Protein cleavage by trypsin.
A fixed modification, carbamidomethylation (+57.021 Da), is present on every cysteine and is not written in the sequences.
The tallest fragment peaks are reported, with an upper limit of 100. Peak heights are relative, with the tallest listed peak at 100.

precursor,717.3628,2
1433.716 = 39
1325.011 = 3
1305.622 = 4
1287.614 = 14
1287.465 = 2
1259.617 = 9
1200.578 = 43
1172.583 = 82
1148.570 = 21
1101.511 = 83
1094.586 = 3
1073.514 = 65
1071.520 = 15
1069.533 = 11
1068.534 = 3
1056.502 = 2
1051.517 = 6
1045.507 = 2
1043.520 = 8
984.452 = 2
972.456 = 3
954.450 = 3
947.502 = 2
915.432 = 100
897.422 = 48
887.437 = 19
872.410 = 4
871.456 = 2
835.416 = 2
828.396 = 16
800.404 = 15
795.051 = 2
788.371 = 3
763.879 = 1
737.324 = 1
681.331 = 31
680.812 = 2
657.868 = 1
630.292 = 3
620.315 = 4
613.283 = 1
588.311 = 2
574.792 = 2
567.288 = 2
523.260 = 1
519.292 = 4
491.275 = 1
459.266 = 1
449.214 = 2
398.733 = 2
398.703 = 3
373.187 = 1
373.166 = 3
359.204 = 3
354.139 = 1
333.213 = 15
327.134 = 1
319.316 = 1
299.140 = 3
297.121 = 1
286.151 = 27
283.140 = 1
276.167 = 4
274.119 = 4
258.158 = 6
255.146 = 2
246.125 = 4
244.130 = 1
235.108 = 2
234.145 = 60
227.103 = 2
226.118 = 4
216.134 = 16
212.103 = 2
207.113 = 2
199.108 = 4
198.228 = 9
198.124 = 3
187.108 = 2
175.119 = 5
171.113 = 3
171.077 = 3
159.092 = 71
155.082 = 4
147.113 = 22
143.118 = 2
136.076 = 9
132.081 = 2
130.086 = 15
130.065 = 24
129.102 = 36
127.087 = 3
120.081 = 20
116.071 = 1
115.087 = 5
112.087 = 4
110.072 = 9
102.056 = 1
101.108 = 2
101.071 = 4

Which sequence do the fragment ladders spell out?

For precursor m/z 717.3628 and charge 2+: neutral mass 1432.711 Da.

y ions in order from the C-terminus, measured from water plus a proton (19.018):
y1 147.113: +128.095 = K
y2 234.145: +87.032 = S
y3 333.213: +99.068 = V
y4 519.292: +186.079 = W
y ion 1051.517: +532.225 = residues not identified by this step
y ion 1148.570: +97.053 = P
The last y ion falls 285.15 short of MH+, which corresponds to maybe E + R, or V + W; order not shown

b ions: N-terminus first, starting mass one proton (1.007):
b2 286.151: +285.144 = maybe E + R, or V + W; order not shown
b ion 567.288: +281.137 = residues not identified by this step
b ion 681.331: +114.043 = N
b ion 828.396: +147.065 = F
b ion 915.432: +87.036 = S
b ion 1101.511: +186.079 = W
b ion 1200.578: +99.067 = V
b ion 1287.614: +87.036 = S
Gap from the last b ion to MH+ - H2O: 128.09 = K

From b 567.288, y 1051.517 and the neutral mass: 184.08 = maybe P + S; order not shown

Partial sequence: [285.144 Da]P[184.08 Da]NFSWVSK.

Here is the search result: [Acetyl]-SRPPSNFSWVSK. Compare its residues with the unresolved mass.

285.144 Da is [Acetyl]-SR, whose residues add up to 285.144.
184.08 Da is PS, whose residues add up to 184.085.
Its calculated mass is 1432.710 Da, and the precursor gives 1432.711.

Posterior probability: 99%
Labelled peaks: imm(K) = 101.108 | a1 = 102.056 | imm(R-NH3) = 112.087 | imm(F) = 120.081 | y1-H2O = 129.102 | y1-NH3 = 130.086 | y1 = 147.113 | imm(W) = 159.092 | VS internal = 187.108 | FS-CO internal = 207.113 | y2-H2O = 216.134 | y2 = 234.145 | FS internal = 235.108 | SW-CO internal = 246.125 | a2 = 258.158 | SW internal = 274.119 | b2 = 286.151 | y3 = 333.213 | SWV internal = 373.187 | b8-H2O++ = 449.214 | y4 = 519.292 | b5 = 567.288 | y10++ = 574.792 | y5-H2O = 588.311 | PPSNFS internal = 630.292 | b6 = 681.331 | a7 = 800.404 | b7 = 828.396 | a8 = 887.437 | b8-H2O = 897.422 | b8 = 915.432 | y9 = 1051.517 | a9 = 1073.514 | b9 = 1101.511 | y10 = 1148.570 | a10 = 1172.583 | b10 = 1200.578 | a11 = 1259.617 | b11 = 1287.614 | precursor = 1433.716